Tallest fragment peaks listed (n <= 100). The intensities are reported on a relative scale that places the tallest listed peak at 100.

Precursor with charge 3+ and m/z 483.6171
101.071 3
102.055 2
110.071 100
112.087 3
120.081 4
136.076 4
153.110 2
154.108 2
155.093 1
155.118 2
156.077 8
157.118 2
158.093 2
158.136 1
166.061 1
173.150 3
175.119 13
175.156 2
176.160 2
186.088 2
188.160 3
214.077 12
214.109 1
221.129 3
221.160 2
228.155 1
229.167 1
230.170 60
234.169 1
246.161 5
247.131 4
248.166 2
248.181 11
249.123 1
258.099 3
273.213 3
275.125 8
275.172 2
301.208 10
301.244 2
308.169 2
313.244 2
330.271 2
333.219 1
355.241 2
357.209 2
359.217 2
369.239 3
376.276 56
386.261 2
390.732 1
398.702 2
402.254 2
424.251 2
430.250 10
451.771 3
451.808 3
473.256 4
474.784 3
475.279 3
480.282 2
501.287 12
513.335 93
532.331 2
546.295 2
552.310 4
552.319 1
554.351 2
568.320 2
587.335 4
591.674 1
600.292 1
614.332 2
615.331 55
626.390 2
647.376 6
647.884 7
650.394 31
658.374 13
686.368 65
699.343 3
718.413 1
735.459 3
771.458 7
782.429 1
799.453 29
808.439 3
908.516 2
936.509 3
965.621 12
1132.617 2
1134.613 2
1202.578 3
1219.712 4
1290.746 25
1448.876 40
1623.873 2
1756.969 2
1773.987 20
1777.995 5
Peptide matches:
1) [+229.1629]-AEANALHHK[+229.1629]	secure
Modified residues: a TMT 6/10/11-plex tag on the N-terminus and a TMT 6/10/11-plex tag on K9; Calculated monoisotopic mass: 1447.8301 Da; Share of listed intensity explained: 66%; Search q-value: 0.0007; Species: Homo sapiens; Observed mass: 1447.829 Da; Order not fixed by the main ion series: none
Ion assignments: E immonium (102.055) | H immonium (110.071) | internal AN-CO (158.093) | internal AN (186.088) | cleaved tag (230.170) | internal HH-CO (247.131) | a1 (273.213) | internal HH (275.125) | b1 (301.208) | y1 (376.276) | a2 (402.254) | b2 (430.250) | y6^2 (474.784) | b3 (501.287) | y2 (513.335) | a4 (587.335) | b4 (615.331) | y3 (650.394) | a5 (658.374) | b5 (686.368) | a6 (771.458) | b6-NH3 (782.429) | b6 (799.453) | a7 (908.516) | b7 (936.509)

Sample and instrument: This one is from Homo sapiens. Sample conditions: material: esophageal biopsy; multiplexed: Barrett's esophagus, paired adjacent normal and non-Barrett's control biopsies. Protease used: trypsin. MS/MS acquired on Q Exactive HF-X. The peak lists were processed by MaxQuant, which moves fragments of known charge to their 1+ m/z.